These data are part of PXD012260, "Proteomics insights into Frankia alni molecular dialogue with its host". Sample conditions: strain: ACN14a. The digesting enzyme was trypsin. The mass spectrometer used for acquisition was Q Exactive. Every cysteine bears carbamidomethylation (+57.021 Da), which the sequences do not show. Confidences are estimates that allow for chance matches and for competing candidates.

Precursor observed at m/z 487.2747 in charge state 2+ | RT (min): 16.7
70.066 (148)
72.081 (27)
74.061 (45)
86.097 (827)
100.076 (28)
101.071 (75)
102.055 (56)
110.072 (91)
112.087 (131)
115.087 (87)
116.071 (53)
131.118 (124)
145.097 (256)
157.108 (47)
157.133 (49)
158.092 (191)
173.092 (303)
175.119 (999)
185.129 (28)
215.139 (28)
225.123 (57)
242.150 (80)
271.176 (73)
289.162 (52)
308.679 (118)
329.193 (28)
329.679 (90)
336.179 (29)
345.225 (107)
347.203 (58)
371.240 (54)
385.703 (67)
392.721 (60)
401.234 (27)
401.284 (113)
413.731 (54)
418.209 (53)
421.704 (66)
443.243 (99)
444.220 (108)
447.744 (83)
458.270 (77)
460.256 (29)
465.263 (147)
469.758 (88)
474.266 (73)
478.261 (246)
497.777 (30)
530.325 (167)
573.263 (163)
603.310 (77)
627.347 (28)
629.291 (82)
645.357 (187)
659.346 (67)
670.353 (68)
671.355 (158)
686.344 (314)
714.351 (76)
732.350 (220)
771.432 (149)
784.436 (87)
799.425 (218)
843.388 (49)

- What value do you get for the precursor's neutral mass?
  Take the m/z, subtract 1.00728, multiply what remains by 2, and you get 972.535 Da.

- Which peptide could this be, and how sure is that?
  ATRDELIR 0.99

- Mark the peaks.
  175.119 = y_1 | 401.284 = y_3 | 530.325 = y_4 | 645.357 = y_5 | 401.234 = y_6^2+ | 173.092 = b_2 | 329.193 = b_3 | 444.220 = b_4 | 573.263 = b_5 | 686.344 = b_6 | 799.425 = b_7 | 157.108 = y_1-18 | 158.092 = y_1-17 | 271.176 = y_2-17 | 627.347 = y_5-18 | 784.436 = y_6-17 | 392.721 = y_6-17^2+ | 443.243 = y_7-17^2+ | 145.097 = a_2 | 771.432 = a_7 | 74.061 = T immonium | 86.097 = L/I immonium | 102.055 = E immonium | 112.087 = R-17 immonium

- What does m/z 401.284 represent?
  Peak at m/z 401.284, assigned y_3: the last 3 residues (LIR), charge 1+.

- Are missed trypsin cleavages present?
  After R3; 1 in total.

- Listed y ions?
  y1, y3, y4, y5 and y6.

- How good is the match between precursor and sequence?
  Theoretical m/z = 487.2749, thus error = -0.4 ppm.